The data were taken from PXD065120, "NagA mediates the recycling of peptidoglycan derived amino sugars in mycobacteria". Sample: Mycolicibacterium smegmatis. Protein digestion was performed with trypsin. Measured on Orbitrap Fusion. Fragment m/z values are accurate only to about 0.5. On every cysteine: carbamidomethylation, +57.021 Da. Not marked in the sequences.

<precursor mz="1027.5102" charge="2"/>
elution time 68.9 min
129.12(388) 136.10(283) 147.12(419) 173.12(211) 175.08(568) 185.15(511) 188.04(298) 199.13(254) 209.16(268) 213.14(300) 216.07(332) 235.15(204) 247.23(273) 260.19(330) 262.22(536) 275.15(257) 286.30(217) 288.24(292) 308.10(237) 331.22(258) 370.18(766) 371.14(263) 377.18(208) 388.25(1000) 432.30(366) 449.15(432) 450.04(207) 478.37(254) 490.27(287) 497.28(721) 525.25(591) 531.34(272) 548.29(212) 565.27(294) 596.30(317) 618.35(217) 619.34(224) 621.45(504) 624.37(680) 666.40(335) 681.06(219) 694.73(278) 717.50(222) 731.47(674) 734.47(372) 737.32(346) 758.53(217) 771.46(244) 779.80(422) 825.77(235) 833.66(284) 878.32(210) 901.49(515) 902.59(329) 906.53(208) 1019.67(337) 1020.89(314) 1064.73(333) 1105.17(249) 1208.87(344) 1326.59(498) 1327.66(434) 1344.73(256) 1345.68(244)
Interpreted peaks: y1 = 147.12 | y2 = 260.19 | y3 = 331.22 | y4 = 478.37 | y5 = 565.27 | y6 = 666.40 | b3 = 388.25 | b4 = 525.25 | b5 = 624.37 | b6 = 737.32 | b10^2 = 621.45 | y1-H2O = 129.12 | y5-NH3 = 548.29 | b3-H2O = 370.18 | a4 = 497.28 | a5 = 596.30 | Y immonium = 136.10 | b3-H2O iso1 = 371.14
Hits: {"SYHHVLFNQDFTSFALK": "99%"}
Explained intensity: 36%; Bond coverage: 11 of 16; From protein: Extracellular solute-binding protein, family protein 5, putative (MSMEG_0643, A0QQ65); Species: Mycolicibacterium smegmatis; Neutral mass: 2053.006 Da; Order not shown by the fragments: S1-H3, F7-D10